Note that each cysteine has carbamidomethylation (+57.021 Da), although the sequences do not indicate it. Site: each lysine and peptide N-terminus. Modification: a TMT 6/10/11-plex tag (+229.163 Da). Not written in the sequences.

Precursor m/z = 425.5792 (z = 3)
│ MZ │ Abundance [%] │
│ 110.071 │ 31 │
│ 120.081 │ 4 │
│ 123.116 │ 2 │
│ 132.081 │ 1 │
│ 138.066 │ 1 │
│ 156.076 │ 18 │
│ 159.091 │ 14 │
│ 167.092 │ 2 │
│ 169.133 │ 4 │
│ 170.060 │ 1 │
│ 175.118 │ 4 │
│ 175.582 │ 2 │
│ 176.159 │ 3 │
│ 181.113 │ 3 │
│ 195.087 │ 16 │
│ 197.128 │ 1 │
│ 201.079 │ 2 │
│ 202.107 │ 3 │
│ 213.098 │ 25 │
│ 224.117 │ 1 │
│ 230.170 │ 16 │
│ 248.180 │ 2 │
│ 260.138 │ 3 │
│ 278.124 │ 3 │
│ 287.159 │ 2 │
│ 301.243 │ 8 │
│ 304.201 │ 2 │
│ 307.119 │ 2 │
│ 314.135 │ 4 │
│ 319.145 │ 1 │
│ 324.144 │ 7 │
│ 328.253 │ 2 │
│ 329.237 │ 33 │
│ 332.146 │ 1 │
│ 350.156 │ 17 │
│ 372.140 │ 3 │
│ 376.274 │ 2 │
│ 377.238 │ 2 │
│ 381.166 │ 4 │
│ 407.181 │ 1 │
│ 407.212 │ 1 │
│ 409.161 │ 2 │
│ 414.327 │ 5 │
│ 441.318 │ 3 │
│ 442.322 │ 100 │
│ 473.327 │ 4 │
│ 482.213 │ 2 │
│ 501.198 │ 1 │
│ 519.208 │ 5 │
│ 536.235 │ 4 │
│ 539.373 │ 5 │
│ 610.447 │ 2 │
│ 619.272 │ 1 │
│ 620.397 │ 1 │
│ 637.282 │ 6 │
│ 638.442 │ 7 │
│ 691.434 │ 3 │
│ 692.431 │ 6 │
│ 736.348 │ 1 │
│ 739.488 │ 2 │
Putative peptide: VLPVTWHGH (confidence 0.99)
Monoisotopic mass: 1273.7134 Da | Precursor mass error: +1.8 ppm | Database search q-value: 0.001 | Protein: F5/8 type C domain-containing protein (NEMVEDRAFT_v1g105429, A7S5M9) | Species: Nematostella vectensis | Specificity: one end was not made by the enzyme | Stretches of unproven order: none
Peaks accounted for: [(110.071, "immonium H"), (138.066, "y1-H2O"), (156.076, "y1"), (159.091, "immonium W"), (169.133, "internal-PV-CO"), (175.582, "y3²⁺"), (195.087, "y2-H2O"), (197.128, "internal-PV"), (213.098, "y2"), (230.170, "whole tag"), (301.243, "a1"), (319.145, "y5²⁺"), (324.144, "internal-WH"), (329.237, "b1"), (332.146, "y3-H2O"), (350.156, "y3"), (381.166, "internal-WHG"), (414.327, "a2"), (442.322, "b2"), (482.213, "internal-TWHG"), (536.235, "y4"), (539.373, "b3"), (610.447, "a4"), (619.272, "y5-H2O"), (637.282, "y5"), (638.442, "b4"), (736.348, "y6"), (739.488, "b5")]

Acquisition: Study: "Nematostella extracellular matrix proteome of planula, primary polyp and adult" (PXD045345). This one is from Nematostella vectensis. The sample: material: decellularized mesoglea (extracellular matrix). Cleavage enzyme: trypsin. Note that the instrument was Q Exactive.